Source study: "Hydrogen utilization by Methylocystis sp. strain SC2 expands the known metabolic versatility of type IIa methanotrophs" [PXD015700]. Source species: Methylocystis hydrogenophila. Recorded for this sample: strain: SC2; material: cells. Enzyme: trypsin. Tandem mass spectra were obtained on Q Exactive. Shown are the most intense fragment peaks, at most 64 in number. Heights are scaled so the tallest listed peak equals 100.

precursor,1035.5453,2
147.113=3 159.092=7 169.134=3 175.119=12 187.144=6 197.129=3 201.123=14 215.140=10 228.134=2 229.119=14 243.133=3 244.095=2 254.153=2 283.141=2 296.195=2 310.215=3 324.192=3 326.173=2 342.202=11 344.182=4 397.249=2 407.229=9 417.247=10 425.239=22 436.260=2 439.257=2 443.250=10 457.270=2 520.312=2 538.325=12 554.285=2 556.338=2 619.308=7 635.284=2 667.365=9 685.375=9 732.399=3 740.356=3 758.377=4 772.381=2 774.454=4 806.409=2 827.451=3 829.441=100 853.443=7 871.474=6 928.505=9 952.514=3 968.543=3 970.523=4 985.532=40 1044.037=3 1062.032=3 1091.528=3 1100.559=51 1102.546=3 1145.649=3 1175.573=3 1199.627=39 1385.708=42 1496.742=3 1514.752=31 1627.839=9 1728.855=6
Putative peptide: EVLTLEWVDGVPLSDIER
Confidence in the match: 0.99
Elemental formula: C93H148N22O31; Matched intensity: 86%; Bonds covered: 14 of 17; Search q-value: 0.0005; Measured neutral mass: 2069.076 Da; Residues the ladder does not order: E1-V2, S14-D15, I16-E17
What each peak is:
* 159.092 = Imm-W
* 169.134 = internal VP-28
* 175.119 = y1
* 187.144 = internal LT-28
* 197.129 = internal VP
* 201.123 = a2
* 215.140 = internal LT
* 229.119 = b2
* 243.133 = internal LE
* 254.153 = internal GVP
* 310.215 = internal VPL
* 324.192 = b3-18
* 326.173 = internal TLE-18
* 342.202 = b3
* 344.182 = internal TLE
* 417.247 = y3
* 425.239 = b4-18
* 443.250 = b4
* 538.325 = b5-18
* 556.338 = b5
* 619.308 = y5
* 667.365 = b6-18
* 685.375 = b6
* 732.399 = y6
* 829.441 = y7
* 853.443 = b7-18
* 928.505 = y8
* 952.514 = b8-18
* 970.523 = b8
* 985.532 = y9
* 1100.559 = y10
* 1199.627 = y11
* 1385.708 = y12
* 1496.742 = y13-18
* 1514.752 = y13
* 1627.839 = y14